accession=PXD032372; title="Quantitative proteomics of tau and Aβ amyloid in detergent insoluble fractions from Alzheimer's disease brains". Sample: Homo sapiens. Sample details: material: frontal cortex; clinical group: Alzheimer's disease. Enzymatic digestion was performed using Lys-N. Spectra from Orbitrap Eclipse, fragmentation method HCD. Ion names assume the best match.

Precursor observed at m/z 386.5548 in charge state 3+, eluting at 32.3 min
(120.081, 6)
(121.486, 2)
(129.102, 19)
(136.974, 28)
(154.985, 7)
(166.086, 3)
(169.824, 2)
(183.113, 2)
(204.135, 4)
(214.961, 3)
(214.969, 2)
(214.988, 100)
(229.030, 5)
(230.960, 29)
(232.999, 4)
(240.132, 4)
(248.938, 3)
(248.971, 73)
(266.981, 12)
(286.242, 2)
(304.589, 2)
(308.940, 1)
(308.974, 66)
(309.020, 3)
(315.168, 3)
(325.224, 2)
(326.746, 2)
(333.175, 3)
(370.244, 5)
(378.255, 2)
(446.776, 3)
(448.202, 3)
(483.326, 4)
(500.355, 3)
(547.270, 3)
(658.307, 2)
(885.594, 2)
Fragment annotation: 204.135 = y2; 333.175 = y3; 448.202 = y4; 547.270 = y5; 370.244 = b3; 483.326 = b4; 315.168 = y3-H2O; 658.307 = y6-NH3
Likeliest peptide: KLQIQVDEKG [probable, 90%]
Modifications: none
Chemical formula: C50H88N14O17
Monoisotopic mass: 1156.6452 Da
Mass error: -2.3 ppm
Backbone bonds with an ion: 6 of 9
Organism: Homo sapiens
Order not fixed by the main ion series: K1-Q3, K9-G10